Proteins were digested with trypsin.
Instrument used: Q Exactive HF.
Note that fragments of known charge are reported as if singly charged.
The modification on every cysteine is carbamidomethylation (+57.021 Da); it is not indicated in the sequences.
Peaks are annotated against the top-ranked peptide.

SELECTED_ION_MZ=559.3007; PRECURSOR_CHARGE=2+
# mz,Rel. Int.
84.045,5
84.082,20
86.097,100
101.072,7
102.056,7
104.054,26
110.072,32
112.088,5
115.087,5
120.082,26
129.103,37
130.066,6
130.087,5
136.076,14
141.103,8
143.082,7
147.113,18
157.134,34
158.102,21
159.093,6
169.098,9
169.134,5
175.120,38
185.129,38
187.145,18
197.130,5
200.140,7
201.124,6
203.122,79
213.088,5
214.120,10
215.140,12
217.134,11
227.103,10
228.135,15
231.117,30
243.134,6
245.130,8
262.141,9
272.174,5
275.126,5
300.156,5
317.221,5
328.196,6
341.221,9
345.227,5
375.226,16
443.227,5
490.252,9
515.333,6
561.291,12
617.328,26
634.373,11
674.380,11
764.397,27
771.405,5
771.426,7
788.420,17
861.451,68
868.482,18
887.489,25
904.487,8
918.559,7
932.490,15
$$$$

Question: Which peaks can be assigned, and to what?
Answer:
147.113 → y1 +K
262.141 → y2 +D
375.226 → y3 +L
490.252 → y4 +D
561.291 → y5 +A
674.380 → y6 +L
788.420 → y7 +N
887.489 → y8 +V
231.117 → b2 +MV
129.103 → y1-H2O
130.087 → y1-NH3
203.122 → a2
300.156 → int LAD
84.082 → Imm-K-NH3
86.097 → Imm-L/I
104.054 → Imm-M

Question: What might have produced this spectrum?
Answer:
#1 MVVNLADLDK | confident

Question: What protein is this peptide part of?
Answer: Acyl-homoserine lactone acylase QuiP (quiP, A0ABY3Z5H8), residues 892 to 901.

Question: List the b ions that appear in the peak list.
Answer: b2.

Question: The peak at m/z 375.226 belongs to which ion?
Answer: mz=375.226; ion=y3; description=the last 3 residues (LDK), charge 1+